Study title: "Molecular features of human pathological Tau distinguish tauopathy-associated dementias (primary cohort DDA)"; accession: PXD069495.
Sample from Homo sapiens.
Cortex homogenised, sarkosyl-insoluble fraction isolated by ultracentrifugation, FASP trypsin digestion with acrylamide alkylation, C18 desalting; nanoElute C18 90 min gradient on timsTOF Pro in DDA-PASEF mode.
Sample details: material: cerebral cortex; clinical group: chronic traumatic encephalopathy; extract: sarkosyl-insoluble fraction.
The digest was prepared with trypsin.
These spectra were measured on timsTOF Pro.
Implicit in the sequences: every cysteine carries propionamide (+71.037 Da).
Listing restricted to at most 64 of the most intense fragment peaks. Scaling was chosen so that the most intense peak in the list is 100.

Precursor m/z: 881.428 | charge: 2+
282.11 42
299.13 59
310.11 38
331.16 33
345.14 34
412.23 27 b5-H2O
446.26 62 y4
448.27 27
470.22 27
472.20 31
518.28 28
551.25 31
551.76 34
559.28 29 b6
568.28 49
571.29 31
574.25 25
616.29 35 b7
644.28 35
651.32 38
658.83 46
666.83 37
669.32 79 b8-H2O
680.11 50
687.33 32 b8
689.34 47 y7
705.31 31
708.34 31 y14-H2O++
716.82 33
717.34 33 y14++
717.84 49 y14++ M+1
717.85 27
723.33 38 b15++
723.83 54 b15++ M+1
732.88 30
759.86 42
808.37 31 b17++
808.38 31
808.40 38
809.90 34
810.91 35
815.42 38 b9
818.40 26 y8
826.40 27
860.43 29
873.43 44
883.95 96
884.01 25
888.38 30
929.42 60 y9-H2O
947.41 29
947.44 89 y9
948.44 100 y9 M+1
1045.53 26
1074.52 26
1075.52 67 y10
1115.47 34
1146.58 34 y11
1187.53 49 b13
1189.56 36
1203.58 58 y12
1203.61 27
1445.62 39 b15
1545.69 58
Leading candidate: GSALTEGAKEEGGEEVAK (secure)
Theoretical neutral mass: 1760.8428 Da; Share of listed intensity explained: 43%; From protein: Band 4.1-like protein 3 (EPB41L3, Q9Y2J2); Protein positions: 894-911; Peptide ends: one end was not made by the enzyme